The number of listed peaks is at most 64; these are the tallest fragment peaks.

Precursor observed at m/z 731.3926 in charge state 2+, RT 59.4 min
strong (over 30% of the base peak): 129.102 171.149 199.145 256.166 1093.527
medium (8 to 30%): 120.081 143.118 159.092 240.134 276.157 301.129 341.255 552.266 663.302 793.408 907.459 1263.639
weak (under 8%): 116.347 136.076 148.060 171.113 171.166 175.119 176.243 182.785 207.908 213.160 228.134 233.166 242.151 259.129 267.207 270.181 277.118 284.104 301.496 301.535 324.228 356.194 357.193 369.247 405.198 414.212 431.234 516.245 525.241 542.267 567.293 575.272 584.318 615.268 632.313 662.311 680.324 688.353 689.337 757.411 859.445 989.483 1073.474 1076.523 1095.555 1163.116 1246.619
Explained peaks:
120.081 F immonium
143.118 internal-GI-CO
148.060 y1
159.092 W immonium
171.113 internal-GI
171.149 a2
199.145 b2
228.134 internal-NL
242.151 internal-LQ
256.166 b3
259.129 y2-NH3
270.181 internal-VGI
276.157 y2
277.118 internal-FE
301.129 internal-WN
341.255 a4
356.194 internal-NLQ
357.193 internal-GIW
369.247 b4
405.198 y3
414.212 internal-IWN
552.266 y4
632.313 y10++
662.311 y5-H2O
663.302 y5-NH3
680.324 y5
793.408 y6
907.459 y7
1093.527 y8
1246.619 y10-NH3
1263.639 y10
Leading candidate: VVGIWNLQFEKE
Certainty: almost certain
Modified residues: none
Theoretical neutral mass: 1460.7664 Da
Intensity explained: 75%
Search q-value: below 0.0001
Measured neutral mass: 1460.771 Da
Order taken from the database: none

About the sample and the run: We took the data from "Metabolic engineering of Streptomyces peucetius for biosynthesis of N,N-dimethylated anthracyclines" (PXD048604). Sample from Streptomyces peucetius subsp. caesius. Digestion of the proteins employed trypsin. The peptide ions were fragmented by HCD; the mass spectrometer was Q Exactive HF.